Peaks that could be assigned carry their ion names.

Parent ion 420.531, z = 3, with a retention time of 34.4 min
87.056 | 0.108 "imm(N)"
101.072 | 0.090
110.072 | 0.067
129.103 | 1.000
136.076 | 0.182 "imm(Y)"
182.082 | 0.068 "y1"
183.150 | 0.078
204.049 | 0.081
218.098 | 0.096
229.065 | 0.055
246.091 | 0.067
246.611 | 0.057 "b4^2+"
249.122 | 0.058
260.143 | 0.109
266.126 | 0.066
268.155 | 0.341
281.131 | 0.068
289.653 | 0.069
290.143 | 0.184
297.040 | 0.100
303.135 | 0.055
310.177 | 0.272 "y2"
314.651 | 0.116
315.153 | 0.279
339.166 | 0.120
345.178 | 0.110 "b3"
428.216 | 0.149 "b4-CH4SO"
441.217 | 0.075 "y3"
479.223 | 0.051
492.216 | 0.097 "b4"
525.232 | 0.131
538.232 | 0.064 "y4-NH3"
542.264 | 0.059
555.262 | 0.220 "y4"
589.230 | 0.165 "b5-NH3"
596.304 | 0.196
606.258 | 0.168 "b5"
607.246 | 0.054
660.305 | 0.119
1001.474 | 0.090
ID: KSEM[+15.9949]NVNMKY, firm, 99%
PTMs: oxidation on M4; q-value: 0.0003; Organism: Homo sapiens; Measured neutral mass: 1258.571 Da; Residues whose order the peaks leave open: K1-E3

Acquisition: The specimen is from Homo sapiens. These are peptides measured without any protease digest. Tandem mass spectra were obtained on orbitrap.